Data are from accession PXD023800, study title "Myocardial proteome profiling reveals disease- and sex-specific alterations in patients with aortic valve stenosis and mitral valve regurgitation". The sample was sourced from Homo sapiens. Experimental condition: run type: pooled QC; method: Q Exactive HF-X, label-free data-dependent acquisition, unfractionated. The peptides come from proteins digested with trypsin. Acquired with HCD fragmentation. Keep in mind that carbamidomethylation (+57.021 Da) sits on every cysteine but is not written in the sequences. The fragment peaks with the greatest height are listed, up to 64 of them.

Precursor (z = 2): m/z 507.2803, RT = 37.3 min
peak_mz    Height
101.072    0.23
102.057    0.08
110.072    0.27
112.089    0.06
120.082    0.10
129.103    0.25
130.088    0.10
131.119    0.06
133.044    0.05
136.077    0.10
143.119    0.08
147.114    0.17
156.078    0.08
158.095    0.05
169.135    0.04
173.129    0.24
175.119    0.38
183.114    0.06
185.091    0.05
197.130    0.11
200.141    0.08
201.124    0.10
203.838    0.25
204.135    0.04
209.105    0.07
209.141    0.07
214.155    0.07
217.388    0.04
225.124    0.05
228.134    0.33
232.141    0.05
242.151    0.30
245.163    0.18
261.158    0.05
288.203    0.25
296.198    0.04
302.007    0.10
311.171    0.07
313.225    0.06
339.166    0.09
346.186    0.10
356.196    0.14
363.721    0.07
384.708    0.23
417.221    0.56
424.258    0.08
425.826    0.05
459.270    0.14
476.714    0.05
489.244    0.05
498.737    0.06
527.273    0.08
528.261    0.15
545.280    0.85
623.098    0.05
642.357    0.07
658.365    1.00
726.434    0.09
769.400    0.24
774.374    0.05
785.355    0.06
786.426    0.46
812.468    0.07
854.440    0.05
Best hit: GGLQLQANGR
Conf.: almost certain, 99%
Competing matches: none found
Modified residues: none
Chemical formula: C41H72N16O14
Precursor mass error: +4.6 ppm
Explained intensity: 52%
Cleavages seen: 7 of 9
Protein: Obscurin (OBSCN, Q5VST9)
Position in protein: 3925-3934
Precursor neutral mass: 1012.546 Da
Ion assignments:
101.072  Imm-Q
112.089  Imm-R-NH3
158.095  y1-NH3
175.119  y1
200.141  a3
214.155  int LQ-CO
228.134  b3
232.141  y2
242.151  int LQ
339.166  b4-NH3
346.186  y3
356.196  b4
417.221  y4
545.280  y5
658.365  y6
769.400  y7-NH3
786.426  y7